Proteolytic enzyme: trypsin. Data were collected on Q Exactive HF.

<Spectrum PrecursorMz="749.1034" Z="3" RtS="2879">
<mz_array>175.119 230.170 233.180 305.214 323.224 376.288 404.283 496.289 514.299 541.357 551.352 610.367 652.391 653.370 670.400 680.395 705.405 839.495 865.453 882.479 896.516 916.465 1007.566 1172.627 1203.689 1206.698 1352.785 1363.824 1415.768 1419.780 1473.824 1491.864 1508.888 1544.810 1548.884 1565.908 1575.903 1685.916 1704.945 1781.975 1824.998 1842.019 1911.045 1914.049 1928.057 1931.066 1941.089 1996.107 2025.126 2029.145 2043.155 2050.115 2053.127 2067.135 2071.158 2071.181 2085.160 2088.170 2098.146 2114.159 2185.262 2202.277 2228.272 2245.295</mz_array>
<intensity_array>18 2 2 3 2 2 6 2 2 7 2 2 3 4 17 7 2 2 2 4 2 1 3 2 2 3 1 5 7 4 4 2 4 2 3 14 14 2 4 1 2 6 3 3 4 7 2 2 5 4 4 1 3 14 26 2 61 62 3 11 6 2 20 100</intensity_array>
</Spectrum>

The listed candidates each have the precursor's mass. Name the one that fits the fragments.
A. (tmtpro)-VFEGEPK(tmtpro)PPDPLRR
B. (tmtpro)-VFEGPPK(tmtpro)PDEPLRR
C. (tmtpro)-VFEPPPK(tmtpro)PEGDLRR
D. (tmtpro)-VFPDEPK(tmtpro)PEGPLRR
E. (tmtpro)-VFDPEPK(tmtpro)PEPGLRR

(tmtpro)-VFEGPPK(tmtpro)PDEPLRR, candidate B.

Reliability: confident, 99%
Fragment ions: 175.119 y1, 305.214 whole tag, 376.288 a1, 404.283 b1, 496.289 EPLR internal, 541.357 y4, 551.352 b2, 653.370 y5-NH3, 670.400 y5, 680.395 b3, 839.495 PPK(tmtpro)PD internal, 865.453 y7-NH3, 882.479 y7, 1363.824 b7, 1491.864 y10-NH3, 1508.888 y10, 1548.884 y11-NH3, 1565.908 y11, 1575.903 b9, 1704.945 b10, 1824.998 y13-NH3, 1842.019 y13, 2071.181 b13, 2245.295 precursor